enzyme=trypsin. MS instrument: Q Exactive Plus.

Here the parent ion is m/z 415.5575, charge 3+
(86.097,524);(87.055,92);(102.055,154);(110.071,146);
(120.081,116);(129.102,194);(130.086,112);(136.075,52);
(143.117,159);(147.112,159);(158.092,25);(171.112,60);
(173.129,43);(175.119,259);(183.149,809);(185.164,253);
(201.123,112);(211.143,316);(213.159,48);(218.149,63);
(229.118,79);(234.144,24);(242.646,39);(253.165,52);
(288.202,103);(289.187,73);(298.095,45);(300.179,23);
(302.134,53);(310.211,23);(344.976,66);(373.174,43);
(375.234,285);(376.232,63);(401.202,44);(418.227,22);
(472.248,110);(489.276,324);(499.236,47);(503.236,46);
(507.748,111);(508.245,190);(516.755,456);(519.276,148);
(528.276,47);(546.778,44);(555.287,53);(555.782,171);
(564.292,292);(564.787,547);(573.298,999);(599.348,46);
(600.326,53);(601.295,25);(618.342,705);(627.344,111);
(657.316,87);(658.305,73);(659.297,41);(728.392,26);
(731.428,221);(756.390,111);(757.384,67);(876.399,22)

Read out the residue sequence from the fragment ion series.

For the precursor at m/z 415.5575 in charge state 3+, the neutral mass is 1243.651 Da.

Reading the y ions from the C-terminus, with water plus a proton (19.018) as the start:
y1 175.119: +156.101 = R
y2 288.202: +113.083 = L/I
y3 375.234: +87.032 = S
y4 489.276: +114.042 = N
y 876.399: +387.123 = a gap of unknown composition
From the final y ion to the full peptide (MH+): 368.26 = a gap of unknown composition

b ions: N-terminus first, starting mass one proton (1.007):
b2 213.159: +212.152 = possibly L/I + V
b 627.344: +414.185 = a gap of unknown composition
b 756.390: +129.046 = E

From b 213.159, y 876.399 and the neutral mass: 156.11 = R
From b 627.344, y 876.399 and the neutral mass: 258.08 = tentatively E + E

These singly charged ions give only part of the sequence: {212.152}R{258.08}ENSLR. Any L could be I.

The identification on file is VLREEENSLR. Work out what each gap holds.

VL accounts for the 212.152 gap (calc. 212.152).
EE accounts for the 258.08 gap (calc. 258.085).
Its calculated mass is 1243.652 Da, and the precursor gives 1243.651.

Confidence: high
Interpreted peaks: 86.097 -> imm L/I | 87.055 -> imm N | 102.055 -> imm E | 158.092 -> y1-NH3 | 173.129 -> internal-SL-CO | 175.119 -> y1 | 185.164 -> a2 | 201.123 -> internal-SL | 213.159 -> b2 | 288.202 -> y2 | 375.234 -> y3 | 472.248 -> y4-NH3 | 489.276 -> y4 | 507.748 -> y8-H2O^2+ | 508.245 -> y8-NH3^2+ | 516.755 -> y8^2+ | 528.276 -> internal-LREE | 564.292 -> y9-H2O^2+ | 564.787 -> y9-NH3^2+ | 573.298 -> y9^2+ | 599.348 -> a5 | 601.295 -> y5-NH3 | 627.344 -> b5 | 728.392 -> a6 | 756.390 -> b6 | 876.399 -> y7